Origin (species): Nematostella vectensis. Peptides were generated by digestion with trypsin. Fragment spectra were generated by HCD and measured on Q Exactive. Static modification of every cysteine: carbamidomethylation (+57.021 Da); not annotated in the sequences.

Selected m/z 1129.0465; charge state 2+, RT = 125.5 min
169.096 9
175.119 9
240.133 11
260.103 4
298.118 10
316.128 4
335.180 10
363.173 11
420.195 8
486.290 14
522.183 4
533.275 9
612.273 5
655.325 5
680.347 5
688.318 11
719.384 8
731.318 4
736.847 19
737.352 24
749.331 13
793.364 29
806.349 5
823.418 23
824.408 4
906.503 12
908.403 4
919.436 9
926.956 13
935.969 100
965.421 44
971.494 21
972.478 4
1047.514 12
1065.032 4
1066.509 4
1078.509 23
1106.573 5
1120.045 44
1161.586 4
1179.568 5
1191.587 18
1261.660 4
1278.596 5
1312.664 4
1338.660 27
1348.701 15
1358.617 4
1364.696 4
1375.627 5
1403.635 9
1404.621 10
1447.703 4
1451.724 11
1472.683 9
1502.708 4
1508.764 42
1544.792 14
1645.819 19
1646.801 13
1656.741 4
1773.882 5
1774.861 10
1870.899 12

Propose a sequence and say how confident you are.
EWAPGAHGLFLIGDFNGWNR (high, 99%)

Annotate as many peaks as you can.
935.969 y17++
1120.045 parent-H2O++
965.421 y8+
1508.764 y13+
793.364 y6+
1338.660 y11+
823.418 y14++
1078.509 y9+
971.494 y18++
1645.819 y14+
1191.587 y10+
749.331 b7+
926.956 y17-H2O++
1870.899 y17+
1451.724 y12+
298.118 b2-H2O+
169.096 internal AP
175.119 y1+
919.436 b9+
420.195 internal PGAHG
612.273 b6+
1773.882 y16+
806.349 b8+
316.128 b2+
1066.509 b10+
731.318 b7-H2O+
908.403 y7+
1161.586 b11-H2O+

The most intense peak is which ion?
The ion observed at m/z 935.969 is y17++. It represents the last 17 residues (PGAHGLFLIGDFNGWNR), charge 2+.